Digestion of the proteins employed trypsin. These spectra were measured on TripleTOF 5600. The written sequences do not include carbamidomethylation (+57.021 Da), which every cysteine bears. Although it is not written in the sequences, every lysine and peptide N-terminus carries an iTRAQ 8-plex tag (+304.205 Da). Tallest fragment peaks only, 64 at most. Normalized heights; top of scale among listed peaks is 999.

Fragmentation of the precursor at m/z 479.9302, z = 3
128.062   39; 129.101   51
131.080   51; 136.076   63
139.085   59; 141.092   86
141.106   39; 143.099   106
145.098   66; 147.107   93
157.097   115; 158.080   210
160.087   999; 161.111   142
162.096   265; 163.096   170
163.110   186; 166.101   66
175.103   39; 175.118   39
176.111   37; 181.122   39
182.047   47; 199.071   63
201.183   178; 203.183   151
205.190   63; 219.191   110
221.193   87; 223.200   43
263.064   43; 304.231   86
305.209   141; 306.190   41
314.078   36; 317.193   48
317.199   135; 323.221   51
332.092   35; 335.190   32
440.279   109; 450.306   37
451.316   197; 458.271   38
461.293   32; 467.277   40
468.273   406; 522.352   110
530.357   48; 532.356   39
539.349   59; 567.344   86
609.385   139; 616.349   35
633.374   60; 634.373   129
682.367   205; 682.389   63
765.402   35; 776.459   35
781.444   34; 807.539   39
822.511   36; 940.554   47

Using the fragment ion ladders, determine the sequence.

With m/z 479.9302 and charge 3+, the precursor has a neutral mass of 1436.769 Da.

y series, reading in from the C-terminus, initial value water plus a proton (19.018):
y1 451.316: +432.298 = K(+304.21)
y2 522.352: +71.036 = A
y3 609.385: +87.033 = S
Taking the last y ion from MH+ leaves 828.39 = residues not identified by this step

b ions: N-terminus first, starting mass one proton (1.007):
b1 468.273: +467.266 = Y with the terminal +304.21
b2 567.344: +99.071 = V
b3 682.367: +115.023 = D

Between the cleavages of b 682.367 and y 609.385, by the precursor mass: 147.03 = M(+15.99)

It matches YVDM[Oxidation]SAK, which is 1436.779 Da by calculation.

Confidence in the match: confident, 99%
Peak identities: 136.08 imm(Y), 305.21 intact tag, 440.28 a1, 451.32 y1, 468.27 b1, 522.35 y2, 539.35 a2, 567.34 b2, 609.39 y3, 682.37 b3, 765.40 b4-CH4SO